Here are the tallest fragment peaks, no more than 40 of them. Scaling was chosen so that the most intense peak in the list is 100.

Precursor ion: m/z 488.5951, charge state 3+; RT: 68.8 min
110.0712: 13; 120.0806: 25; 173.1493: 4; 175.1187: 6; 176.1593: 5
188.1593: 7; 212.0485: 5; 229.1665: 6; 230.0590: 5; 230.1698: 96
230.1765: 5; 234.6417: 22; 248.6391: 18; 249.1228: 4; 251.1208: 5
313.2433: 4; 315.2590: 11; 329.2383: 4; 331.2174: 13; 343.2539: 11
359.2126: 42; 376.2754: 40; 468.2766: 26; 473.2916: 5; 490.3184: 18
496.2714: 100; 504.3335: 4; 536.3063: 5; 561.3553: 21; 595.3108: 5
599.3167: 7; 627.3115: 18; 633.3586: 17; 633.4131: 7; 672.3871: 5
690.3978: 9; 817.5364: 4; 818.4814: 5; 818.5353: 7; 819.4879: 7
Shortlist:
  (+229.16)-EHMFEANK(+229.16) (confidence 99%)
Mods: a TMT 6/10/11-plex tag on the N-terminus and a TMT 6/10/11-plex tag on K8
Elemental formula: C59[13C]8H104N14[15N]2O18S
Share of listed intensity explained: 74%
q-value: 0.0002
Residues the ladder does not order: none
Fragment annotation:
m/z 496.2714: b2
m/z 230.1698: whole tag
m/z 359.2126: b1
m/z 376.2754: y1
m/z 468.2766: a2
m/z 120.0806: imm. F
m/z 561.3553: y3
m/z 248.6391: b2^2
m/z 627.3115: b3
m/z 490.3184: y2
m/z 110.0712: imm. H
m/z 331.2174: a1
m/z 690.3978: y4
m/z 599.3167: a3
m/z 473.2916: y2-NH3
m/z 672.3871: y4-H2O

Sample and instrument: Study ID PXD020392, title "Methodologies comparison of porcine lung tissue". In terms of species, the sample is from Sus scrofa domesticus. Conditions of this sample: material: lung tissue; tmt mix: control and hydrogen sulfide inhalation lung samples; fraction: fraction 4. Protease used: trypsin. Note that the data were acquired on Orbitrap Fusion Lumos with HCD fragmentation.